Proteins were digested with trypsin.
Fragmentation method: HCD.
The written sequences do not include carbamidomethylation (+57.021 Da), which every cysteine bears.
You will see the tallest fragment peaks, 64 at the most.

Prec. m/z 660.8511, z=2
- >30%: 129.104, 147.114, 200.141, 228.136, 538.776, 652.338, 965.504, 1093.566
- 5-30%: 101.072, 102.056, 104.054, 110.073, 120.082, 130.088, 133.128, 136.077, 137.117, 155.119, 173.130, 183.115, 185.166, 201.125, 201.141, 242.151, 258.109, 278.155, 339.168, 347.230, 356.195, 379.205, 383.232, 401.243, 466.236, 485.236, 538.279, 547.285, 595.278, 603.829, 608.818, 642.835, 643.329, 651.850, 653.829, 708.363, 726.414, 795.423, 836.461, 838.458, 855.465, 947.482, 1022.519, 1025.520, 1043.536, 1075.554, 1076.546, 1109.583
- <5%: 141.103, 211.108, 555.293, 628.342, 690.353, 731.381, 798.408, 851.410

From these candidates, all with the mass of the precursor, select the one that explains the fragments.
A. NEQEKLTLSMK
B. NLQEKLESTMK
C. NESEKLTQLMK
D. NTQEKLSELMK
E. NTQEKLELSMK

Candidate B: NLQEKLESTMK. Matches among the b and y ions: 4 for A, 17 for B, 4 for C, 4 for D and 4 for E.

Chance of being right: 0.99
Fragment ions:
147.114: y1
278.155: y2
379.205: y3
466.236: y4
595.278: y5
708.363: y6
836.461: y7
965.504: y8
1093.566: y9
547.285: y9^2
603.829: y10^2
228.136: b2
356.195: b3
485.236: b4
726.414: b6
855.465: b7
1043.536: b9
129.104: y1-H2O
130.088: y1-NH3
690.353: y6-H2O
947.482: y8-H2O
1075.554: y9-H2O
1076.546: y9-NH3
538.279: y9-H2O^2
538.776: y9-NH3^2
211.108: b2-NH3
339.168: b3-NH3
1025.520: b9-H2O
200.141: a2
651.850: parent-H2O^2
652.338: parent-NH3^2
242.151: int LQ
258.109: int QE
101.072: immonium Q
102.056: immonium E
104.054: immonium M